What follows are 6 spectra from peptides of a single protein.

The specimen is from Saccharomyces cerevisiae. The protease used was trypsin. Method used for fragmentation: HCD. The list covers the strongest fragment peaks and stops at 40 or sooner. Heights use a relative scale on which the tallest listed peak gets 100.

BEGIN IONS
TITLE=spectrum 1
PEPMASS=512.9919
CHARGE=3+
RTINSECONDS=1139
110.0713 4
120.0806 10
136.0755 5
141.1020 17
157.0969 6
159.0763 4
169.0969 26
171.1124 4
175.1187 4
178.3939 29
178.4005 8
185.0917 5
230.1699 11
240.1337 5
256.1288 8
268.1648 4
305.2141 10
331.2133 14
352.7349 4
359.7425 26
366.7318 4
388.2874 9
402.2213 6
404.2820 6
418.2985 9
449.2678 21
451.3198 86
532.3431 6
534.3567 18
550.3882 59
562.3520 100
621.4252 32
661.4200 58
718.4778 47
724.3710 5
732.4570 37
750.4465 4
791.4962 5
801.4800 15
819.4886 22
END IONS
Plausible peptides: {"[+304.2071]-SGIVASPAVK[+304.2071]": "99%"}
Fragment ions:
141.1020 → int PA-CO
157.0969 → int SP-CO
159.0763 → int AS
169.0969 → int PA
171.1124 → int GI
185.0917 → int SP
256.1288 → int ASP
268.1648 → int PAV
305.2141 → tag ion
359.7425 → y4++
449.2678 → b2
451.3198 → y1
534.3567 → a3
550.3882 → y2
562.3520 → b3
621.4252 → y3
661.4200 → b4
718.4778 → y4
732.4570 → b5
791.4962 → a6
801.4800 → b6-H2O
819.4886 → b6

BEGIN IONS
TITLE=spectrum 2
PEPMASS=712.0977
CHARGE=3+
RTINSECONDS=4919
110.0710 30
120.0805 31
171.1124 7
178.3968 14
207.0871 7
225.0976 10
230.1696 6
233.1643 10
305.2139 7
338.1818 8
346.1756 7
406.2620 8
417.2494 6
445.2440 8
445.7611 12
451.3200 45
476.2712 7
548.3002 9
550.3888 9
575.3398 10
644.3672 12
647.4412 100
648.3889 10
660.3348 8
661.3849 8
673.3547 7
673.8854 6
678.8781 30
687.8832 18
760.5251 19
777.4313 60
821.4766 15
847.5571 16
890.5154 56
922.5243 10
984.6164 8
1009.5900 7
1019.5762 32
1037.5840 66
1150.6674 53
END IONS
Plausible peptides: {"[+304.2071]-TIEEIFLHSLPVK[+304.2071]": "99%"}
Fragment ions:
110.0710 → immonium H
120.0805 → immonium F
207.0871 → int HS-H2O
225.0976 → int HS
305.2139 → tag ion
338.1818 → int LHS
406.2620 → b1
451.3200 → y1
550.3888 → y2
644.3672 → b8++
647.4412 → y3
648.3889 → b3
678.8781 → b9-H2O++
687.8832 → b9++
760.5251 → y4
777.4313 → b4
847.5571 → y5
890.5154 → b5
984.6164 → y6
1009.5900 → a6
1019.5762 → b6-H2O
1037.5840 → b6
1150.6674 → b7

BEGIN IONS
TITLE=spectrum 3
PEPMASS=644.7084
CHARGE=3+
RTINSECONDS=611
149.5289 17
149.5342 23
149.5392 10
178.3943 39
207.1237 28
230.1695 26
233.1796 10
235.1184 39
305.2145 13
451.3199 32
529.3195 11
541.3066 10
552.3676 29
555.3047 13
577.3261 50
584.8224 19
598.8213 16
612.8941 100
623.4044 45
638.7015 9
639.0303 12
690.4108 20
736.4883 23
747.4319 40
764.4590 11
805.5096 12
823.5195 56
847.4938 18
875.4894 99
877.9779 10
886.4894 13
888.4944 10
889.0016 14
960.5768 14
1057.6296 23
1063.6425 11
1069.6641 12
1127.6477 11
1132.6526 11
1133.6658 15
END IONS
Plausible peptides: {"[+304.2071]-GTNLGQPHSLATK[+304.2071]": "99%"}
Fragment ions:
207.1237 → int PH-CO
235.1184 → int PH
305.2145 → tag ion
451.3199 → y1
529.3195 → y7++
552.3676 → y2
555.3047 → b8++
577.3261 → b3
598.8213 → b9++
623.4044 → y3
638.7015 → p-H2O+++
639.0303 → p-NH3+++
690.4108 → b4
736.4883 → y4
747.4319 → b5
805.5096 → y5-H2O
823.5195 → y5
847.4938 → a6
875.4894 → b6
960.5768 → y6
1057.6296 → y7

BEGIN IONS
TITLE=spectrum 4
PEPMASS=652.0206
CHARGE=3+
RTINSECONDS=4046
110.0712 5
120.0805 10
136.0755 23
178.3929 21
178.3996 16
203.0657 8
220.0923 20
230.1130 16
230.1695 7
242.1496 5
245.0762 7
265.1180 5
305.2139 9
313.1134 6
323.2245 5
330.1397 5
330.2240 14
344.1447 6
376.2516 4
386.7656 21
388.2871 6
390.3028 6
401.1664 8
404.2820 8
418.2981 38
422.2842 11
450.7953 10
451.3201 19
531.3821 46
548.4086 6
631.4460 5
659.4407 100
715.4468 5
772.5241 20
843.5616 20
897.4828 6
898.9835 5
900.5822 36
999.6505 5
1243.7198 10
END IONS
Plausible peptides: {"[+304.2071]-LLQLAGVEDVYTQSN": "99%"}
Fragment ions:
136.0755 → immonium Y
203.0657 → y2-NH3
220.0923 → y2
230.1130 → int TQ
242.1496 → int LQ
245.0762 → int ED
265.1180 → int YT
305.2139 → tag ion
330.1397 → y3-H2O
344.1447 → int VED
390.3028 → a1
401.1664 → int GVED
418.2981 → b1
531.3821 → b2
631.4460 → a3
659.4407 → b3
772.5241 → b4
843.5616 → b5
900.5822 → b6
999.6505 → b7
1243.7198 → b9

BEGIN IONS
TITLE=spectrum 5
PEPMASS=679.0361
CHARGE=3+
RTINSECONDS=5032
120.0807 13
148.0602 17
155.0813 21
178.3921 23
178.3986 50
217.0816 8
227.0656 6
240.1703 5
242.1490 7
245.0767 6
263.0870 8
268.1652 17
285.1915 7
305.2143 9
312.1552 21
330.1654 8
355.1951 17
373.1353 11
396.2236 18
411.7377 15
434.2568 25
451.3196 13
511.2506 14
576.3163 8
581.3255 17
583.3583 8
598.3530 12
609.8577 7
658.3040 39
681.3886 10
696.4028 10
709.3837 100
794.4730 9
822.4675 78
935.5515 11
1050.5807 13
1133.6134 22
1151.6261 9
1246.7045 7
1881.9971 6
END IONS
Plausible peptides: {"[+304.2071]-EFQIIDTLLPGLQDE": "99%"}
Fragment ions:
120.0807 → immonium F
148.0602 → y1
155.0813 → int PG
217.0816 → int DT
242.1490 → int QI
245.0767 → y2-H2O
263.0870 → y2
268.1652 → int LPG
305.2143 → tag ion
312.1552 → int IDT-H2O
330.1654 → int IDT
373.1353 → y3-H2O
396.2236 → int PGLQ
434.2568 → b1
511.2506 → int PGLQD
581.3255 → b2
658.3040 → y6
681.3886 → a3
709.3837 → b3
794.4730 → a4
822.4675 → b4
935.5515 → b5
1050.5807 → b6
1133.6134 → b7-H2O
1151.6261 → b7
1246.7045 → b8-H2O

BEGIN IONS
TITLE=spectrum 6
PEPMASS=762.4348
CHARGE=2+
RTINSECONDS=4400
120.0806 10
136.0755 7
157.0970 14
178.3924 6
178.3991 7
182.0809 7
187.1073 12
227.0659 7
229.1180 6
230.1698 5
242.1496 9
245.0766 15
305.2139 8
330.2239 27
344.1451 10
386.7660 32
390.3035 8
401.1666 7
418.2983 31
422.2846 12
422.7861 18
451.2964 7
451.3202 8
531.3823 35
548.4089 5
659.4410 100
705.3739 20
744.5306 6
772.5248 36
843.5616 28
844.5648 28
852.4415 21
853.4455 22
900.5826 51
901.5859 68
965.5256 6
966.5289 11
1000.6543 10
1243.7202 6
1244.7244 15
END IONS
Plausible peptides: {"[+304.2071]-LLQLAGVEDVY": "99%"}
Fragment ions:
136.0755 → immonium Y
157.0970 → int GV
182.0809 → y1
227.0659 → int ED-H2O
229.1180 → int VE
242.1496 → int LQ
245.0766 → int ED
305.2139 → tag ion
344.1451 → int VED
390.3035 → a1
401.1666 → int GVED
418.2983 → b1
531.3823 → b2
659.4410 → b3
744.5306 → a4
772.5248 → b4
843.5616 → b5
844.5648 → b5 iso1
900.5826 → b6
1243.7202 → b9

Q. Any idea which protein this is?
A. Small ribosomal subunit protein uS5 (RPS2, P25443).

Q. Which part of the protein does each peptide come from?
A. TIEEIFLHSLPVK (52-64), EFQIIDTLLPGLQDE (65-79), GTNLGQPHSLATK (145-157), SGIVASPAVK (176-185), LLQLAGVEDVY (187-197), LLQLAGVEDVYTQSN (187-201).

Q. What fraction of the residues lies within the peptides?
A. Residue count: 66 covered of 254 total (26%).